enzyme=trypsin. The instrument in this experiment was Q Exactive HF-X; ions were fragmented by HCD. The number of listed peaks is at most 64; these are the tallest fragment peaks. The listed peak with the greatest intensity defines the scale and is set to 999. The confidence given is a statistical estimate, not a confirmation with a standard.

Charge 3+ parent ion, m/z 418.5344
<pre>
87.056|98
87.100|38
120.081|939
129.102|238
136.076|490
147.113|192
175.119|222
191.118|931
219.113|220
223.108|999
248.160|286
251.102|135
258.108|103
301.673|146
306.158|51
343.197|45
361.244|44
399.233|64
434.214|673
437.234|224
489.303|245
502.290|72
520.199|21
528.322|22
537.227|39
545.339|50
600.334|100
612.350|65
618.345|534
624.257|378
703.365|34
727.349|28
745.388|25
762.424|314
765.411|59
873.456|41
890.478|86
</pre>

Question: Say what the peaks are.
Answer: y1 +R at 175.119, y2 +M at 306.158, y4 +QC at 537.227, y5 +S at 624.257, b3 +YRN at 434.214, y4-NH3 at 520.199, immonium N at 87.056, immonium Y at 136.076

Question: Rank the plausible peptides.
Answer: YRNPVSQCMR
Assignment confidence: high, 99%
Alternative assignments: -

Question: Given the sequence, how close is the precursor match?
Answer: The calculated m/z equals 418.5341; accordingly, the error equals +0.7 ppm.

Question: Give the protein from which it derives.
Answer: TAR DNA-binding protein 43 (Tardbp, Q921F2), residues 43 to 52.

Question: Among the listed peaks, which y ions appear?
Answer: y1, y2, y4 and y5.